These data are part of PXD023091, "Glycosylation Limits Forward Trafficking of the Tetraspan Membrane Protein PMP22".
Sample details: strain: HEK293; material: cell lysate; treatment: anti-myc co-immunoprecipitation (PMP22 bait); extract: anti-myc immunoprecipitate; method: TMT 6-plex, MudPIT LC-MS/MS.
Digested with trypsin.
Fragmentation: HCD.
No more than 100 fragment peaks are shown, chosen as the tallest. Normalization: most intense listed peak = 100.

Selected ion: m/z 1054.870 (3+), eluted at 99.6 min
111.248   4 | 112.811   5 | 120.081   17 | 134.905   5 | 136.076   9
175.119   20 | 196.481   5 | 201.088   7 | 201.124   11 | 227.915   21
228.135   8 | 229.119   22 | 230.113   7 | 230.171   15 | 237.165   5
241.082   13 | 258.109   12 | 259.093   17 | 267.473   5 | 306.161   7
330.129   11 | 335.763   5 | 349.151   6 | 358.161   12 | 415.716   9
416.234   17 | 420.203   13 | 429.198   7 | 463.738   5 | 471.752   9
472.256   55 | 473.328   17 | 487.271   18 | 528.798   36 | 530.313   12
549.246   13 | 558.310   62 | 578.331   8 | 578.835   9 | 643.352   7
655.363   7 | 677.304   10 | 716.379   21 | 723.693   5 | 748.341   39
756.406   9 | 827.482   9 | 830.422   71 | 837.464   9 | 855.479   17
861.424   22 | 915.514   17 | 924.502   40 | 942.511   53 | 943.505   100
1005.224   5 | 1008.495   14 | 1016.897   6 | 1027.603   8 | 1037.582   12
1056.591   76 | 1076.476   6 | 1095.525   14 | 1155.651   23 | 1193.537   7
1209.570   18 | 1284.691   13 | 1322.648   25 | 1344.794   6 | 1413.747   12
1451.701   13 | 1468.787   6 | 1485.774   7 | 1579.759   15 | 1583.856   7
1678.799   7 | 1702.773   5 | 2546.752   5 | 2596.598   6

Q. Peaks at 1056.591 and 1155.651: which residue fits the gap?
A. Observed 99.060, residue mass 99.068, matched to valine (V).

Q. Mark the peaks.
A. y1 175.119; y2 306.161; y3 420.203; y4 549.246; y5 677.304; y6 748.341; y7 861.424; y8 1008.495; y9 1095.525; y10 1209.570; y11 1322.648; y12 1451.701; y13 1579.759; b5 716.379; b6 830.422; b7 943.505; b8 1056.591; b9 1155.651; b10 1284.691; b11 1413.747; b13 1583.856; a7 915.514; internal EA 201.088; internal VE-CO 201.124; internal NL 228.135; internal VE 229.119; internal QE-CO 230.113; internal EE-H2O 241.082; internal QE 258.109; internal EE 259.093; internal EEA 330.129; internal NSF 349.151; internal VEE 358.161; internal VEEA 429.198; immonium F 120.081; whole tag 230.171

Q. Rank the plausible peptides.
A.
* [TMT6plex]-LNSGDNLIVEEAVQELNSFLAQENMR	99%